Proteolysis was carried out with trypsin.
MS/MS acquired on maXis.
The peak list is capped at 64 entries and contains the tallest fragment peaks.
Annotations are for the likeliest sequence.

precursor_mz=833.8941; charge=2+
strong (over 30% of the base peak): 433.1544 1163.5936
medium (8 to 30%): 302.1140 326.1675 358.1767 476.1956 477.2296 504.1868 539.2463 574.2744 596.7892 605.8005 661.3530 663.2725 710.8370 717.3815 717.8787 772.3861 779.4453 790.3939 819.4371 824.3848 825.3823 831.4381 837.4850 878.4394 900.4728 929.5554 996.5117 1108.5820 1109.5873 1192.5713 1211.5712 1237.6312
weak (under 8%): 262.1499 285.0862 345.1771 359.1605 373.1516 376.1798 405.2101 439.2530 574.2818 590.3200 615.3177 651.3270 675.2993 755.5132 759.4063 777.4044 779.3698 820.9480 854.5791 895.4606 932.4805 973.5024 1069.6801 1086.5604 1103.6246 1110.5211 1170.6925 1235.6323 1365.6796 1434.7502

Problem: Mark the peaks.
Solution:
m/z 477.23: y4
m/z 590.32: y5
m/z 661.35: y6
m/z 790.39: y7
m/z 1163.59: y10
m/z 1365.68: y12
m/z 302.11: b2
m/z 433.15: b3
m/z 504.19: b4
m/z 345.18: y3-NH3
m/z 772.39: y7-H2O
m/z 476.20: a4
m/z 825.38: precursor-NH3^2

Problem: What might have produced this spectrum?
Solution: WDMAPYIEAIDSQK
Match probability: 0.99

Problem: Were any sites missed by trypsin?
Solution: None were missed.

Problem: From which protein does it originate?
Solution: Uncharacterized protein (AXX17_At5g16920, A0A178UJH9), residues 411 to 424; the same sequence is also encoded elsewhere (other genes: 8).

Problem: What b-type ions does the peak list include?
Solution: b2, b3 and b4.

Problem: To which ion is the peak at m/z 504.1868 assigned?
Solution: You are looking at b4 at m/z 504.1868, which corresponds to the first 4 residues (WDMA), charge 1+.